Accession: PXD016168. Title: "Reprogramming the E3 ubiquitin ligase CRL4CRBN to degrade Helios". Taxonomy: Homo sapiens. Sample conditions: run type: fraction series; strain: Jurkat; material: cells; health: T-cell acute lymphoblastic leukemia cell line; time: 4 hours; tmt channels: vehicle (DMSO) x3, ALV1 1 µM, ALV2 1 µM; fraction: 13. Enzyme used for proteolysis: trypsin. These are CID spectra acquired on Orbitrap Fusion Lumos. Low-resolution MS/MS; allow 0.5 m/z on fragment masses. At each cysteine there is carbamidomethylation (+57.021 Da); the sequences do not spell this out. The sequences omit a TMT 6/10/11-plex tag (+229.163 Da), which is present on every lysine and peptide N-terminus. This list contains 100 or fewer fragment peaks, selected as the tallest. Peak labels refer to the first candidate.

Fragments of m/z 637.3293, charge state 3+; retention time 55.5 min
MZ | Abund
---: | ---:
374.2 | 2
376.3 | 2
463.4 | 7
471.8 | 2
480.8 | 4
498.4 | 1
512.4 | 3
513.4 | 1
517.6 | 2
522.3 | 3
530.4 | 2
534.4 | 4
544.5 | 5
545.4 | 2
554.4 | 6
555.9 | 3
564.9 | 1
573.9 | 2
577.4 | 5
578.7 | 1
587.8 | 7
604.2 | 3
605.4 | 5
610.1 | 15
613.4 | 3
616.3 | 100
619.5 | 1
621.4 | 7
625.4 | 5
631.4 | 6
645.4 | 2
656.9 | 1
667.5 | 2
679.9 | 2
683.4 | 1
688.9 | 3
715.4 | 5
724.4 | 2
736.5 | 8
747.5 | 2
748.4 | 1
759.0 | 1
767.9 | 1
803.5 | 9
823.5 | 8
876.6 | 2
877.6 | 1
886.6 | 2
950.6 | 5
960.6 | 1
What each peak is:
y1	376.3
y2	463.4
y7++	480.8
y3	534.4
b7++	544.5
y8++	554.4
b3	577.4
b8++	587.8
y9-H2O++	610.1
y4	621.4
b9++	645.4
b10++	688.9
b11++	724.4
y5	736.5
b5	803.5
y6	823.5
b6	950.6
y7	960.6
Proposed peptides:
1) SIFPEM(+15.99)HSDSASK	almost certain, 99%
Calculated monoisotopic mass: 1908.9657 Da | Intensity explained: 37% | Backbone bonds with an ion: 9 of 12 | Order taken from the database: S1-F3, P4-E5